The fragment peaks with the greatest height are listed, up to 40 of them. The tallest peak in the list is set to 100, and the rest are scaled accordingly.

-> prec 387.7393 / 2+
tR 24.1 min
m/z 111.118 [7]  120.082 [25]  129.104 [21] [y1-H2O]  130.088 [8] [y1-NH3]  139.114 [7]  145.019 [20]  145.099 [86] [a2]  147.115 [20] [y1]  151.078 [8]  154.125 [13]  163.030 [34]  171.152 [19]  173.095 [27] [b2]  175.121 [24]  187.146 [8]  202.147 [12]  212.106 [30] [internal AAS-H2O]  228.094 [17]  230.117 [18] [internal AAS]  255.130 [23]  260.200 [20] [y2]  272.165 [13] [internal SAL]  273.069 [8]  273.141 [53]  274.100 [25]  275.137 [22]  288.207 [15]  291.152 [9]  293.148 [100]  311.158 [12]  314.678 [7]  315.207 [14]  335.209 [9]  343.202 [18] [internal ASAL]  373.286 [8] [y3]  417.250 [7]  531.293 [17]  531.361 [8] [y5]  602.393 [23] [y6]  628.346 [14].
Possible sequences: {"TAASALLK": "95%"}
Modified residues: none
Formula: C34H63N9O11
Matched intensity: 36%
Protein: Signal recognition particle subunit SRP72 (Srp72, Q5BHY9)
Protein positions: 417-424
Protein's organism: Drosophila melanogaster

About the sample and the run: The specimen is from Drosophila melanogaster. Sample details: strain: Schneider 2 (S2) cells; material: cultured cells; medium: Sf-900II serum-free medium. The proteins had been digested by trypsin.